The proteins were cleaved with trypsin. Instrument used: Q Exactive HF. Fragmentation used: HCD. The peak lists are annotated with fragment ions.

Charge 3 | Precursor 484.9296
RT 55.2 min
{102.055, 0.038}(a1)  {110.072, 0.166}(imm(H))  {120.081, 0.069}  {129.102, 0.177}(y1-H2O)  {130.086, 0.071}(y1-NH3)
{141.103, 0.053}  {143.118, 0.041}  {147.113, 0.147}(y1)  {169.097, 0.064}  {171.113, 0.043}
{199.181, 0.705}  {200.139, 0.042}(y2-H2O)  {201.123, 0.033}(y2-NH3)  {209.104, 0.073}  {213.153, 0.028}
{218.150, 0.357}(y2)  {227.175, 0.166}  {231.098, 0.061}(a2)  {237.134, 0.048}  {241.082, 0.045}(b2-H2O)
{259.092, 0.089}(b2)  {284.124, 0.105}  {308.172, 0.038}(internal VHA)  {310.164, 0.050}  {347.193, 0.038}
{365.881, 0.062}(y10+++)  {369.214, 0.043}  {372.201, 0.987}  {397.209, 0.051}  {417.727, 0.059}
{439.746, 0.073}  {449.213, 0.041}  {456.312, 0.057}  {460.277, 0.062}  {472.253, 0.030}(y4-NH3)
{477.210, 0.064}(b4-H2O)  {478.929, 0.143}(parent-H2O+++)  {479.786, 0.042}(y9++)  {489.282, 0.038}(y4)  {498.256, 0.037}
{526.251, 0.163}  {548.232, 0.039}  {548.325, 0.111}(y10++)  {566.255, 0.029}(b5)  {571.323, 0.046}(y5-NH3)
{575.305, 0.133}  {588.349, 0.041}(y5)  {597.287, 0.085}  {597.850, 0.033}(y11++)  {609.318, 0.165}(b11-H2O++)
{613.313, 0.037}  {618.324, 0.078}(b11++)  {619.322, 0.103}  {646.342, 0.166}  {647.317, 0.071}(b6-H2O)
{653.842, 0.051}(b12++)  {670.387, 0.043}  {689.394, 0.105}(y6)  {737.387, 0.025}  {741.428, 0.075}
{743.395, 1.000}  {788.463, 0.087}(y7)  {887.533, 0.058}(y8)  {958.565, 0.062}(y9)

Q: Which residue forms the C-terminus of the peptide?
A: Lysine [K].

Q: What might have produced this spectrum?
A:
- EEVHAVVTVRDAK (0.90)